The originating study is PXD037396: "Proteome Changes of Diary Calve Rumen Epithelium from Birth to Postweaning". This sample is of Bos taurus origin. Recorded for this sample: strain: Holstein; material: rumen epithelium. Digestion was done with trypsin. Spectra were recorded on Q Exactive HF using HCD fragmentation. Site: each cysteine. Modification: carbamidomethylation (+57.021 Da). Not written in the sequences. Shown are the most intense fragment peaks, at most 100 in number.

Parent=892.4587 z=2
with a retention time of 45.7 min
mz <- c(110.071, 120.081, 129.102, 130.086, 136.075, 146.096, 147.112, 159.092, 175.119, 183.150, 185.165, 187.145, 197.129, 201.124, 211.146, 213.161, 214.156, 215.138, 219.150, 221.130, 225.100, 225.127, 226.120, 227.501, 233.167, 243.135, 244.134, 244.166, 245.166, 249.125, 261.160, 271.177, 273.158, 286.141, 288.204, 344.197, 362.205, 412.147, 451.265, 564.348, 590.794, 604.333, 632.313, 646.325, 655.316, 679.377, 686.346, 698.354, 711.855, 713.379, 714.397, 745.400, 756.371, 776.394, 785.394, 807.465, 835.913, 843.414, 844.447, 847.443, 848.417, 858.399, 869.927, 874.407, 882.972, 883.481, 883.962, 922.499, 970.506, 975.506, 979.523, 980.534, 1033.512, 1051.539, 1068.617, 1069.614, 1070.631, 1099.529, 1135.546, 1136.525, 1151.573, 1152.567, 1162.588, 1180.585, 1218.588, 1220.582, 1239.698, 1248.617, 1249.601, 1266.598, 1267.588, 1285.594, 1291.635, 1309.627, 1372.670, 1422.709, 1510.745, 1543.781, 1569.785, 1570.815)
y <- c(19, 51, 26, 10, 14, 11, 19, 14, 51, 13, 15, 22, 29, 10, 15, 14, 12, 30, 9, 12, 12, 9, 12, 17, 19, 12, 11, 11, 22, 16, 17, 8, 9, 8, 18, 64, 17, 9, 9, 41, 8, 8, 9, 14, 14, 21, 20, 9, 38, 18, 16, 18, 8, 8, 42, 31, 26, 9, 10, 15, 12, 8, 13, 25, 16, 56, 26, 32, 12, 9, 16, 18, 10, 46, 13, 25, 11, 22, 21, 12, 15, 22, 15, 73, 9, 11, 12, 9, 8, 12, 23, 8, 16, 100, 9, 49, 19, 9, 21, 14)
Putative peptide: LTFLEEEDKDLYIR, confident, 99%
PTMs: none
Molecular formula: C81H126N18O27
Monoisotopic mass: 1782.9040 Da
Precursor mass error: -0.6 ppm
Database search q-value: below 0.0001
Source protein: Dipeptidyl peptidase 3 (DPP3, A0AAA9T7D8)
Taxon: Bos taurus
Residues the ladder does not order: none
Ion assignments: imm. F = 120.081 | imm. Y = 136.075 | y1 = 175.119 | a2 = 187.145 | b2-H2O = 197.129 | b2 = 215.138 | int TF-CO = 221.130 | int FL-CO = 233.167 | int LE = 243.135 | int TF = 249.125 | int FL = 261.160 | y2-NH3 = 271.177 | y2 = 288.204 | b3-H2O = 344.197 | b3 = 362.205 | y3 = 451.265 | y4 = 564.348 | y9(2+) = 590.794 | b5 = 604.333 | y10(2+) = 655.316 | y5 = 679.377 | y11(2+) = 711.855 | y12-H2O(2+) = 776.394 | y12(2+) = 785.394 | y6 = 807.465 | y13(2+) = 835.913 | y7 = 922.499 | y8 = 1051.539 | y9-H2O = 1162.588 | y9 = 1180.585 | b10 = 1220.582 | y10 = 1309.627 | y11 = 1422.709 | y12 = 1569.785